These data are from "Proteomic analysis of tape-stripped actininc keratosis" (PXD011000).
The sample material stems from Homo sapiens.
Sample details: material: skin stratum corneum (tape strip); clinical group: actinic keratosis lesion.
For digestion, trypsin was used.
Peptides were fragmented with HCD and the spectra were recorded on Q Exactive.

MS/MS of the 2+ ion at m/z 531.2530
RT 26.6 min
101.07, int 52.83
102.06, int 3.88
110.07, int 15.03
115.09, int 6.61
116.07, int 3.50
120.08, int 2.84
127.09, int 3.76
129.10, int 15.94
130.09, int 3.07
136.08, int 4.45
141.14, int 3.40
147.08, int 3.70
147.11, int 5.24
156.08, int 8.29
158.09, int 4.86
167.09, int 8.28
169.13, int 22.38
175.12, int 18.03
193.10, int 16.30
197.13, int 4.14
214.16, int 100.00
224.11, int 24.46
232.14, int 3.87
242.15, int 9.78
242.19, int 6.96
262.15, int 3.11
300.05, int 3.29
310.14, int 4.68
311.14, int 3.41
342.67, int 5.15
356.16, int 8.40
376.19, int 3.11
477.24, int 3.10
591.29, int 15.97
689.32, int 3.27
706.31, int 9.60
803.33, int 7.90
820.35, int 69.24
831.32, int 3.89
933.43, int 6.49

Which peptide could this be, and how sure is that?
(+57.02)-AINDNTNSR
Confidence in the match: 85%
Not ruled out: n/a

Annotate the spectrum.
a2 = 214.16 | y7 = 820.35 | a1 = 101.07 | y1 = 175.12 | y5 = 591.29 | b2 = 242.15 | y6 = 706.31 | y7-NH3 = 803.33 | y8 = 933.43 | y1-NH3 = 158.09 | y2 = 262.15 | y3 = 376.19 | y4 = 477.24

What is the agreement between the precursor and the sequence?
Since the calculated m/z is 531.2522, the error works out to +1.6 ppm.

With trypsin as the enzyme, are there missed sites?
No missed sites.

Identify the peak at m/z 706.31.
It is y6 at m/z 706.31: the last 6 residues (DNTNSR), charge 1+.